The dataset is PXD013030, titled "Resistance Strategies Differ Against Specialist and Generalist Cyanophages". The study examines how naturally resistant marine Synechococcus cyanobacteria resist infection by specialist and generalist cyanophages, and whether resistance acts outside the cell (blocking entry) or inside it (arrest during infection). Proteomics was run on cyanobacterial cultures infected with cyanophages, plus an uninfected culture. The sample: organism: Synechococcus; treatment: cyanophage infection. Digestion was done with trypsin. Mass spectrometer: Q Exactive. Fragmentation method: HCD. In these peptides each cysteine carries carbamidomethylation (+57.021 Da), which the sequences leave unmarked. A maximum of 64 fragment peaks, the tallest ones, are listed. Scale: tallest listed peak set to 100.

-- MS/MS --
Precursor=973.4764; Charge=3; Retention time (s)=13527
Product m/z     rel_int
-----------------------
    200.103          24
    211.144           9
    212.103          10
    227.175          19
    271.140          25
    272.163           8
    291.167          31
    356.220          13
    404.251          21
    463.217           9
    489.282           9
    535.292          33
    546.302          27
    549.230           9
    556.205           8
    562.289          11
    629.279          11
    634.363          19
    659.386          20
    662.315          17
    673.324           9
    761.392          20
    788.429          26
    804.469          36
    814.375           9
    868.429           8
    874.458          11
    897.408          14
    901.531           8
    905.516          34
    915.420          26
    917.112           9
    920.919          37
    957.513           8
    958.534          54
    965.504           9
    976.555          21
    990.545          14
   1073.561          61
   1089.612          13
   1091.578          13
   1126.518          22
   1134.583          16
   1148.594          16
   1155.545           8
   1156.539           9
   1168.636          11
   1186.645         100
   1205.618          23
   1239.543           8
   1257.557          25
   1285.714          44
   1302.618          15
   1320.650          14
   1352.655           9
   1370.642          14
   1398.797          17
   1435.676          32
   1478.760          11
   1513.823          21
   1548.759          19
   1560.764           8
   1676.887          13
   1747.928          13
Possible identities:
1) ILEWGDGGSPNMILDDGGDATGLVMLGSK (prob. 90%)
Mods: none; Elemental formula: C125H200N32O44S2; Monoisotopic mass: 2917.3838 Da; Mass error: +8.1 ppm; Explained intensity: 47%; Bond coverage: 18 of 28; Precursor neutral mass: 2917.407 Da
Fragment ions:
212.103,internal PN
227.175,b2
272.163,internal TGL
291.167,y3
356.220,b3
404.251,y4
535.292,y5
634.363,y6
804.469,y8
897.408,b9-H2O
905.516,y9
915.420,b9
958.534,y10-H2O
976.555,y10
1073.561,y11-H2O
1091.578,y11
1126.518,b11
1148.594,y12
1205.618,y13
1239.543,b12-H2O
1257.557,b12
1320.650,y14
1370.642,b13
1435.676,y15
1548.759,y16